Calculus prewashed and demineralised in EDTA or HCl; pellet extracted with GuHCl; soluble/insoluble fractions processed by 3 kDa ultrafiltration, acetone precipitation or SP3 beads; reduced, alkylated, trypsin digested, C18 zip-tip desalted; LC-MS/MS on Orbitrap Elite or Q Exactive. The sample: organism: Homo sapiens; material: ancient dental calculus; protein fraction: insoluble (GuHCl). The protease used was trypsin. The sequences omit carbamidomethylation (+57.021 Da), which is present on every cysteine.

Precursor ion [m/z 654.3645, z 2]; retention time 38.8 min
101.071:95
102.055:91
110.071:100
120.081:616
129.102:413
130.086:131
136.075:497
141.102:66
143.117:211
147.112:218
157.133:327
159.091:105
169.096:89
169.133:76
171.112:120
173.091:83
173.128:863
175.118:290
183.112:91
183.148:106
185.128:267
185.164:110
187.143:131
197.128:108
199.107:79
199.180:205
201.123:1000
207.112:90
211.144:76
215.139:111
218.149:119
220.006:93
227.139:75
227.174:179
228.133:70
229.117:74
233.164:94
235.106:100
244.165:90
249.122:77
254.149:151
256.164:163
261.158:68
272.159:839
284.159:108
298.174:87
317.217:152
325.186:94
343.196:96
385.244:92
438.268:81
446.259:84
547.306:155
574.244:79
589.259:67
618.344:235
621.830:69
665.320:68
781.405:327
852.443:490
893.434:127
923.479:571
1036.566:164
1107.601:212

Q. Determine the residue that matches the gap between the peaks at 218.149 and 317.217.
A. The residue matching the gap of 99.068 is valine (V), residue mass 99.068.

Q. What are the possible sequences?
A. SLALAAYATEVAK, probability 99%

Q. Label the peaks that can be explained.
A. 102.055 [immonium E], 129.102 [y1-H2O], 130.086 [y1-NH3], 136.075 [immonium Y], 143.117 [int(VA-CO)], 147.112 [y1], 157.133 [int(LA-CO)], 171.112 [int(VA)], 173.091 [int(AT)], 173.128 [a2], 183.112 [b2-H2O], 185.128 [int(LA)], 201.123 [b2], 207.112 [int(AY-CO)], 218.149 [y2], 229.117 [int(EV)], 235.106 [int(AY)], 244.165 [a3], 254.149 [b3-H2O], 256.164 [int(ALA)], 272.159 [b3], 317.217 [y3], 385.244 [b4], 438.268 [b5-H2O], 446.259 [y4], 547.306 [y5], 618.344 [y6], 781.405 [y7], 852.443 [y8], 923.479 [y9], 1036.566 [y10], 1107.601 [y11]

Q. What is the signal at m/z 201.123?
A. What appears at m/z 201.123 is b2, namely the first 2 residues (SL), charge 1+.

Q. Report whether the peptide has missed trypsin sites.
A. No.

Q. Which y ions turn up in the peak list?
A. y1, y2, y3, y4, y5, y6, y7, y8, y9, y10 and y11.

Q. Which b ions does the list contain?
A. b2, b3 and b4.